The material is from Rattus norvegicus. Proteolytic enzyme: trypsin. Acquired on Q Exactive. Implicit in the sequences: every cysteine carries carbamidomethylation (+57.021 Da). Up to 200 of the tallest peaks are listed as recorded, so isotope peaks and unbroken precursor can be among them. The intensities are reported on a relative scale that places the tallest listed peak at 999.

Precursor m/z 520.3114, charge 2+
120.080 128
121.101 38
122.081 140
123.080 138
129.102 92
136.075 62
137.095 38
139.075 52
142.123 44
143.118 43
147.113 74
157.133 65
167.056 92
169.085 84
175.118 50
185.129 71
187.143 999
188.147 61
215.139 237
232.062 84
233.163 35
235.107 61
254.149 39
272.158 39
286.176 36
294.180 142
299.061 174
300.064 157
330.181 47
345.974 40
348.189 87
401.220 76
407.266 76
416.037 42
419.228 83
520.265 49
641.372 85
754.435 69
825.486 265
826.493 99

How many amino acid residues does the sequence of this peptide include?
Residue count: 9.

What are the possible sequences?
TLAISFLFK
Confidence in the match: 99%

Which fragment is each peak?
a2 187.143, y7 825.486, b2 215.139, y2 294.180, imm F 120.080, y7+i 826.493, y1-H2O 129.102, internal ISF 348.189, y5 641.372, internal AISF 419.228, y3 407.266, y1 147.113, internal LA 185.129, internal LA-CO 157.133, a2+i 188.147, internal SF 235.107, internal ISF-H2O 330.181, internal AIS-H2O 254.149, internal AIS 272.158, b3 286.176

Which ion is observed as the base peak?
The signal at m/z 187.143 is annotated a2: the first 2 residues (TL), charge 1+, minus CO.